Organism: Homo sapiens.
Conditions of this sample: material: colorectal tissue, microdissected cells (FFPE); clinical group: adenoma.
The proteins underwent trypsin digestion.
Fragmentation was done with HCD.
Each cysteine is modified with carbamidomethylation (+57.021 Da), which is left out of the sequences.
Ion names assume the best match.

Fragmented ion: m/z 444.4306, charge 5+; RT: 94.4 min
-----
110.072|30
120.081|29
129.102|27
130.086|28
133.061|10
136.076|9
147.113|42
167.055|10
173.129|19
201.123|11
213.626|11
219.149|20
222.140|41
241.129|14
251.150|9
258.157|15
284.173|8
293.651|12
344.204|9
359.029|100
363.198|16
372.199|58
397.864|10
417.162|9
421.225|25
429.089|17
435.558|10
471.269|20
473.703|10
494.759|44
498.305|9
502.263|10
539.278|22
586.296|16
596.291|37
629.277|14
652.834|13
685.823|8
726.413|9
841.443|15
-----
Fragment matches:
* 147.113 = y1 +K
* 363.198 = y6++
* 596.291 = y10++
* 397.864 = y10+++
* 652.834 = y11++ +I
* 435.558 = y11+++
* 502.263 = y13+++ +SL
* 258.157 = b2 +TR
* 372.199 = b3 +N
* 471.269 = b4 +V
* 586.296 = b5 +D
* 293.651 = b5++
* 129.102 = y1-H2O
* 130.086 = y1-NH3
* 241.129 = b2-NH3
* 344.204 = a3
* 173.129 = int. SL-CO
* 201.123 = int. SL
* 251.150 = int. IH
* 110.072 = H immonium
Best hit: TRNVDQSLIHEAEHDNLVK
Reliability: very high, 99%
Formula: C93H152N30O33
Calculated monoisotopic mass: 2217.1138 Da
Mass error: +1.3 ppm
Matched intensity: 49%
Organism: Homo sapiens
Observed mass: 2217.117 Da